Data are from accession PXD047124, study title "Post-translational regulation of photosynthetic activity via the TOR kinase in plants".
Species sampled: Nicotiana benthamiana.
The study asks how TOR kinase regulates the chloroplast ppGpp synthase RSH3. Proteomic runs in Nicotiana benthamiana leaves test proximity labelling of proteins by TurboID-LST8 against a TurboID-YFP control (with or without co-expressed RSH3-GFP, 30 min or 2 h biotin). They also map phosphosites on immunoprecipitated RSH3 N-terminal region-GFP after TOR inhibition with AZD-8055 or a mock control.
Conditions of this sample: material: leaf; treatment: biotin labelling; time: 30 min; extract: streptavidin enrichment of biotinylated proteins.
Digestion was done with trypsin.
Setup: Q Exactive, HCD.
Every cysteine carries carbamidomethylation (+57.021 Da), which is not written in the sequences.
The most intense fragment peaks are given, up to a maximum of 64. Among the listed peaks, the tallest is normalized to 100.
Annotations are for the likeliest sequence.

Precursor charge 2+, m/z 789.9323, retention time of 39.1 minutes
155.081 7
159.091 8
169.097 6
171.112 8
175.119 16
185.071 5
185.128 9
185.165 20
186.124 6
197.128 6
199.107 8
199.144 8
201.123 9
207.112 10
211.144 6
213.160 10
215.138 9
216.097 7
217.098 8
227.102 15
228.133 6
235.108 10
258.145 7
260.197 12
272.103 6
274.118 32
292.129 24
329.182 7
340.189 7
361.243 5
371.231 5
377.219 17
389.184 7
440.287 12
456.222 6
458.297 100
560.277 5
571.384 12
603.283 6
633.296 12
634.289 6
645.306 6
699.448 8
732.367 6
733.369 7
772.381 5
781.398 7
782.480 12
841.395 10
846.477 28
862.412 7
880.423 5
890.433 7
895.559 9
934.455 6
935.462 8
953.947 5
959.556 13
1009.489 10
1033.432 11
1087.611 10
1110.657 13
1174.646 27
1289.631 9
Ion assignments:
* 171.112 = GL internal
* 197.128 = TL-H2O internal
* 199.107 = PT internal
* 201.123 = LS internal
* 207.112 = a2
* 211.144 = IP internal
* 215.138 = TL internal
* 216.097 = SQ internal
* 217.098 = b2-H2O
* 235.108 = b2
* 258.145 = SGL internal
* 260.197 = y2
* 274.118 = b3-H2O
* 292.129 = b3
* 329.182 = LSQ internal
* 361.243 = y3
* 389.184 = QIM(ox) internal
* 440.287 = y4-H2O
* 458.297 = y4
* 571.384 = y5
* 603.283 = b6-NH3
* 699.448 = y6
* 782.480 = y7-CH4SO
* 846.477 = y7
* 862.412 = b8-H2O
* 880.423 = b8
* 895.559 = y8-CH4SO
* 959.556 = y8
* 1087.611 = y9
* 1110.657 = y10-CH4SO
* 1174.646 = y10
Rank 1: FSGLSQIM(ox)QIPTLK - 99%
Mods: oxidation on M8 | Bond coverage: 11 of 13 | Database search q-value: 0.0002 | Order not shown by the fragments: F1-S2, L13-K14